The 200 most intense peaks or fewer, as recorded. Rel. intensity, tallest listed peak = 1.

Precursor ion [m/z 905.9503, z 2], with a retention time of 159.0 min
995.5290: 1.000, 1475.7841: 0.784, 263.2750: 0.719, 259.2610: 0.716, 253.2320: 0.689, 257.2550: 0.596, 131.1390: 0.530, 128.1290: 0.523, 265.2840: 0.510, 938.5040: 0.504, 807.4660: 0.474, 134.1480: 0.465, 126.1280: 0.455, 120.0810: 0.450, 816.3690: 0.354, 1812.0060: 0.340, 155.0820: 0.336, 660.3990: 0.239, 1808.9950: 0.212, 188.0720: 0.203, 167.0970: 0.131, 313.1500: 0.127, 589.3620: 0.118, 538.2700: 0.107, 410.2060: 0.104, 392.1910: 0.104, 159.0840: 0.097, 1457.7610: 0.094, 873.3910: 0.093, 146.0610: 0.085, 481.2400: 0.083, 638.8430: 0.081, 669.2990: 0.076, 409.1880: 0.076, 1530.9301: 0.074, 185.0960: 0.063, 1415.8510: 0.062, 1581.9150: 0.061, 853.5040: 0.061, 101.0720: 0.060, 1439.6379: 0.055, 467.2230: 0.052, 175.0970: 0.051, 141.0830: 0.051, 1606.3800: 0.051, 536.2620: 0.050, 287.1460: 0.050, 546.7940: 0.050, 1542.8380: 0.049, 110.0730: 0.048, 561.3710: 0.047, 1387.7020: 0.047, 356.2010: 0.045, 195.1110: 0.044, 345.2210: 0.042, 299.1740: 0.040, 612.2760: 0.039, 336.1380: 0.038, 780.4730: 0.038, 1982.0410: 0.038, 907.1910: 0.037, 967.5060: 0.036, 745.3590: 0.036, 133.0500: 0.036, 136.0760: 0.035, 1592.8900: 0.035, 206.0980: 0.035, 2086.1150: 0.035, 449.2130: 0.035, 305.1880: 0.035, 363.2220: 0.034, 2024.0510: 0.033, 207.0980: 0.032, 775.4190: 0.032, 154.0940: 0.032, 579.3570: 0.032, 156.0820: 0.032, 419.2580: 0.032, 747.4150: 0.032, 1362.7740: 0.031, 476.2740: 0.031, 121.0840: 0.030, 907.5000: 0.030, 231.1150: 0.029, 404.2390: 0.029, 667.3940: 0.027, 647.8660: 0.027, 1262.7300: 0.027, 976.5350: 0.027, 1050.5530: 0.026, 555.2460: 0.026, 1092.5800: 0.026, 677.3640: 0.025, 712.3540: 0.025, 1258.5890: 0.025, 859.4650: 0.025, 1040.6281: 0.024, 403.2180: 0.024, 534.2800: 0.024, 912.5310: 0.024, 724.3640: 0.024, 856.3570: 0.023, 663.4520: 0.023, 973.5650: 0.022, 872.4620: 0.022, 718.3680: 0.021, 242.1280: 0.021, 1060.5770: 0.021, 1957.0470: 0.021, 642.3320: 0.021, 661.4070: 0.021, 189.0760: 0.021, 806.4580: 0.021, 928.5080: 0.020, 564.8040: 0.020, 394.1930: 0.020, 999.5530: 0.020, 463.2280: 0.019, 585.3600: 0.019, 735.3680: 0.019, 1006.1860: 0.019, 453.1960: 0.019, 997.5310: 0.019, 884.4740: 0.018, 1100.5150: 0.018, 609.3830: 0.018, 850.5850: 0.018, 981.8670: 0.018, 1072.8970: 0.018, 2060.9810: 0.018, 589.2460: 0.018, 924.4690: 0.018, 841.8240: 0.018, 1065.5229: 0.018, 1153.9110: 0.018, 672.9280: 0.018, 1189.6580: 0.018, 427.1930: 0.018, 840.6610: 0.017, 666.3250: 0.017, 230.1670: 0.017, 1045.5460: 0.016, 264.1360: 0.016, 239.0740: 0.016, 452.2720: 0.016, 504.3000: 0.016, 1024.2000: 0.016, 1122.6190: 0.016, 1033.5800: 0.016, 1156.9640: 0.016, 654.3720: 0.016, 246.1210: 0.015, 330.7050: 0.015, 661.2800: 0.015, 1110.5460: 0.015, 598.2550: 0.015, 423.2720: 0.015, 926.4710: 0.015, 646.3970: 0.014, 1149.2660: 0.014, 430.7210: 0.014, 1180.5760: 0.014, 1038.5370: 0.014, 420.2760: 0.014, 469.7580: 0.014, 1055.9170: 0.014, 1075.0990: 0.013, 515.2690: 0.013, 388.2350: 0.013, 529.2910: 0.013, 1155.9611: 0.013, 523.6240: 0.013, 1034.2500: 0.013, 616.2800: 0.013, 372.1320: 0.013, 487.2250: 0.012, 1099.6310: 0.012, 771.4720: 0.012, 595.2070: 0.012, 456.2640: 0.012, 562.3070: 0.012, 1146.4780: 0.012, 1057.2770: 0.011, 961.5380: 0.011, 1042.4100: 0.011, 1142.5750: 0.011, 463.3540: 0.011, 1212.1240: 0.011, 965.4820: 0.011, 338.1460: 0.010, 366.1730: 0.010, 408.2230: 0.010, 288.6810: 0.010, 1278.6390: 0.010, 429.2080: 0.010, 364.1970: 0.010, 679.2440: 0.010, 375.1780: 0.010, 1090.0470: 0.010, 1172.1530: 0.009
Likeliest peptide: [TMTpro]-NGIAFMGPPSQAMW
Confidence: almost certain
Alternatives: none close
Modifications: a TMTpro tag on the N-terminus | Intensity explained: 39% | Backbone bonds with an ion: 9 of 13 | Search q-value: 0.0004 | Source protein: Acetyl-CoA carboxylase 1 (Acaca, A0A8C2N3F7) | Organism: Cricetulus griseus | Precursor neutral mass: 1809.886 Da | Termini: one end was not made by the enzyme
Fragment matches:
101.0720: imm Q
120.0810: imm F
121.0840: imm F M+1
126.1280: reporter
128.1290: reporter
131.1390: reporter
134.1480: reporter
313.1500: internal-PSQ
336.1380: y2
410.2060: internal-PPSQ
419.2580: b1
476.2740: b2
481.2400: internal-PPSQA
561.3710: a3
589.3620: b3
612.2760: internal-PPSQAM
660.3990: b4
661.4070: b4 M+1
807.4660: b5
816.3690: y7
856.3570: y8-NH3
873.3910: y8
938.5040: b6
995.5290: b7
1092.5800: b8
1387.7020: b11-NH3
1457.7610: b12-H2O

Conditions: Sample organism: Cricetulus griseus. Recorded for this sample: run type: fraction series; strain: CHO-K1 GS; material: cells; extract: tryptic peptides, high pH reversed-phase fraction; fraction: fraction 4. Enzyme used for proteolysis: trypsin. The instrument used was timsTOF Pro.